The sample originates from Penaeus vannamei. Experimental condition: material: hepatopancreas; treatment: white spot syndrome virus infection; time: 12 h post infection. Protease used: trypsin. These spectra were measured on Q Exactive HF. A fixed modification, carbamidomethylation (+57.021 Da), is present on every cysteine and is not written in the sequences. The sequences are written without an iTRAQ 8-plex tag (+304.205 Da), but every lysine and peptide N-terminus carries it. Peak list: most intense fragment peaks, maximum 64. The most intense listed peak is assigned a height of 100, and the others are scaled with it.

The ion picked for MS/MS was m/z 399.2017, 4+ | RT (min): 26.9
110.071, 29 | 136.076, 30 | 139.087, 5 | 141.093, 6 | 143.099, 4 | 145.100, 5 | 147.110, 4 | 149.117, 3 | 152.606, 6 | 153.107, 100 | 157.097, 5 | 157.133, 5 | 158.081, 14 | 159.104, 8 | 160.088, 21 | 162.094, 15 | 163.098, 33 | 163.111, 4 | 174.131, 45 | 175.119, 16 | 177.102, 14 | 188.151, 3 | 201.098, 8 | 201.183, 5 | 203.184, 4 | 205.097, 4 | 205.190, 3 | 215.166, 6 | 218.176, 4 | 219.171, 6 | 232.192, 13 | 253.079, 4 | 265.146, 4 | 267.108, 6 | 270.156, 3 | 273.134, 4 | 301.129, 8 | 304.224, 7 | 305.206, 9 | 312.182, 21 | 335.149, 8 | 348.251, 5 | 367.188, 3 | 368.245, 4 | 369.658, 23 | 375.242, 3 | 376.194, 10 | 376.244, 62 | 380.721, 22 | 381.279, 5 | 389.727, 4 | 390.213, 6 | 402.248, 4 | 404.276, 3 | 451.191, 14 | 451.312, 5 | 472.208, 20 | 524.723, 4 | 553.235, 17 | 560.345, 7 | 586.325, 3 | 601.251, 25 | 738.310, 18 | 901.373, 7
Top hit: AIGFYHEHCR 99%
Formula: C64[13C]7H104N21[15N]O18S
Precursor mass error: -3.0 ppm
Explained intensity: 29%
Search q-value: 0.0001
Peptide ends: one end was not made by the enzyme
Order not shown by the fragments: A1-I2
Peak identities: 175.119 is y1; 335.149 is y2; 472.208 is y3; 601.251 is y4; 301.129 is y4++; 738.310 is y5; 369.658 is y5++; 901.373 is y6; 451.191 is y6++; 524.723 is y7++; 553.235 is y8++; 348.251 is a1; 110.071 is imm(H); 136.076 is imm(Y)